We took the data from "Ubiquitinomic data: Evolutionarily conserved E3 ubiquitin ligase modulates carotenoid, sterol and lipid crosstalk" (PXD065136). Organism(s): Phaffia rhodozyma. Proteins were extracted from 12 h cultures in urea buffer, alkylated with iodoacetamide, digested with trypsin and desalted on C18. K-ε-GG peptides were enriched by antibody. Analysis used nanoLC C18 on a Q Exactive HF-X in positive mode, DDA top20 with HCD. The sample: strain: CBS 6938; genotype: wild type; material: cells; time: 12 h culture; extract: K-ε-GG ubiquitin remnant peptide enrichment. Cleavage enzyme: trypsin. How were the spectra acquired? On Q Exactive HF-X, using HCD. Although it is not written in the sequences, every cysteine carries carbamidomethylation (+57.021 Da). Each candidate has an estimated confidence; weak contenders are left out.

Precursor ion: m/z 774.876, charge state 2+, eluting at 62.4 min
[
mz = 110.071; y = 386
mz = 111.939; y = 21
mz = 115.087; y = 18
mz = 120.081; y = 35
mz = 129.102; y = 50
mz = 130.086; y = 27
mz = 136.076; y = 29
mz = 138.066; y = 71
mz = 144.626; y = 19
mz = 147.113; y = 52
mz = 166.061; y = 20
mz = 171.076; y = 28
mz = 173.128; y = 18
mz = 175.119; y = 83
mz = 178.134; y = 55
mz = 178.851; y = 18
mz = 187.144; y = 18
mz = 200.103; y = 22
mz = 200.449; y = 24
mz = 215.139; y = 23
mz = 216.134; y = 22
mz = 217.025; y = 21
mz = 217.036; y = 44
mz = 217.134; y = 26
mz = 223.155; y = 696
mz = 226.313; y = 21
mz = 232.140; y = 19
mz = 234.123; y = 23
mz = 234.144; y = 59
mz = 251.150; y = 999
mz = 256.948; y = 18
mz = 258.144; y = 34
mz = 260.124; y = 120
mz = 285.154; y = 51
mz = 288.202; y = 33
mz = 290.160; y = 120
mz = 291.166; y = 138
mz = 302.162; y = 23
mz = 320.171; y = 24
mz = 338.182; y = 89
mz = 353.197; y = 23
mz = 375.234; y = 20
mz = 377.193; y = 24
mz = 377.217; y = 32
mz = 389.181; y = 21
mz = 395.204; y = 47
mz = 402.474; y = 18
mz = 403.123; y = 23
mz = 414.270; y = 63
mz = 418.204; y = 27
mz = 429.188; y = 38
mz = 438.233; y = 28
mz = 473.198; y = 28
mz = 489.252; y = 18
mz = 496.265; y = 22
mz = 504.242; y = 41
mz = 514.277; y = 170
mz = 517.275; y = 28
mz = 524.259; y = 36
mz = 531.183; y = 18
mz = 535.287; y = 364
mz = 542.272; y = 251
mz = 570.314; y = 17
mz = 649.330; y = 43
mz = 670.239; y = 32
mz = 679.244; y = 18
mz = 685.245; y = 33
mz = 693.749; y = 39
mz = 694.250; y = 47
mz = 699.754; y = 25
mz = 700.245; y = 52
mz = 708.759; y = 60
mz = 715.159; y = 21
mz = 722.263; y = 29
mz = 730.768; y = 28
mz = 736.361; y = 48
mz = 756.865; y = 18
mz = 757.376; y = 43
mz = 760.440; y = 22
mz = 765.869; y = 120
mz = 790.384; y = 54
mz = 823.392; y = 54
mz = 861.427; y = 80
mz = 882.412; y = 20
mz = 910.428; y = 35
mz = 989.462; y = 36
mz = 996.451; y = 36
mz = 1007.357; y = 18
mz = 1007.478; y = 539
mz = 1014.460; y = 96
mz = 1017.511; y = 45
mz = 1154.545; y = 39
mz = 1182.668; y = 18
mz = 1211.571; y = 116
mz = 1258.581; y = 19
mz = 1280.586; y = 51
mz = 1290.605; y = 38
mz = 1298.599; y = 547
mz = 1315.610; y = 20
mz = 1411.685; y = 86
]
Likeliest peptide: HLSGFPSSSNPFGSK
Estimated confidence: firm, 99%
Other possibilities: none found
Modified residues: none
Elemental formula: C69H101N19O22
Share of listed intensity explained: 73%
Bond coverage: 14 of 14
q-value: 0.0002
From protein: mitochondrial processing peptidase (A0A0F7SIP6)
Precursor neutral mass: 1547.737 Da
Peak identities:
y1 +K 147.113
y2 +S 234.144
y3 +G 291.166
y4 +F 438.233
y5 +P 535.287
y6 +N 649.330
y7 +S 736.361
y8 +S 823.392
y9 +S 910.428
y10 +P 1007.478
y10²⁺ 504.242
y11 +F 1154.545
y12 +G 1211.571
y13 +S 1298.599
y14 +L 1411.685
b2 +HL 251.150
b3 +S 338.182
b4 +G 395.204
b5 +F 542.272
b10 1014.460
b12 +PF 1258.581
b13 +G 1315.610
y1-H2O 129.102
y1-NH3 130.086
y2-H2O 216.134
y5-H2O 517.275
y10-H2O 989.462
y13-H2O 1280.586
b3-H2O 320.171
b4-H2O 377.193
b5-H2O 524.259
b9-H2O 882.412
b10-H2O 996.451
a2 223.155
a5 514.277
p-H2O²⁺ 765.869
int. LSG 258.144
int. SGFP 389.181
int. PSSSN 473.198
immonium H 110.071
immonium F 120.081